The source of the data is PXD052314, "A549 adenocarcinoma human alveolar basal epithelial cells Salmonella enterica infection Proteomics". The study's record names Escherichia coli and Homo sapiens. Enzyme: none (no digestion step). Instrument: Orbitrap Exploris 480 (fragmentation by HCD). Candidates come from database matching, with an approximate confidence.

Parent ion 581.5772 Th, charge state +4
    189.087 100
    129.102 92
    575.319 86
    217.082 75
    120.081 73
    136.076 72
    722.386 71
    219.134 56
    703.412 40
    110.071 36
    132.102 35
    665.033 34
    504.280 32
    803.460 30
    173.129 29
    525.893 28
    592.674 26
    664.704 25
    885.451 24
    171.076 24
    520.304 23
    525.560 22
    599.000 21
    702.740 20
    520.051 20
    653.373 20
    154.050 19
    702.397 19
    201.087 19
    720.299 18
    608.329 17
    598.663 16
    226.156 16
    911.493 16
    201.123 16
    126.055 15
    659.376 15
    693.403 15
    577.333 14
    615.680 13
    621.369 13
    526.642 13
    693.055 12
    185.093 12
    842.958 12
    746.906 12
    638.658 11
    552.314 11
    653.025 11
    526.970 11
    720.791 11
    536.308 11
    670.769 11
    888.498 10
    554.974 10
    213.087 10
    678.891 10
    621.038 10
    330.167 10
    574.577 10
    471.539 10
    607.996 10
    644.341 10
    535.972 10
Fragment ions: 132.102 = y(1) +I | 219.134 = y(2) +S | 217.082 = b(2) +SE | 330.167 = b(3) +L | 678.891 = b(12)^2+ | 842.958 = b(15)^2+ +VDN | 911.493 = b(16)^2+ +H | 607.996 = b(16)^3+ | 664.704 = b(18)^3+ +IG | 702.397 = b(19)^3+ +I | 201.123 = y(2)-H2O | 621.369 = y(6)-H2O | 189.087 = a(2) | 110.071 = imm. H | 608.329 = b(16)^3+ isotope | 665.033 = b(18)^3+ isotope
Candidates:
#1 SELAAHQKKILHVDNHIGISI: 0.90
PTMs: none | Theoretical neutral mass: 2322.2808 Da | Error: -0.5 ppm | Explained intensity: 30% | Bond coverage: 8 of 20 | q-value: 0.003 | Source protein: Proteasome subunit alpha type-1 (PSMA1, P25786) | Protein's organism: Homo sapiens | Neutral mass: 2322.280 Da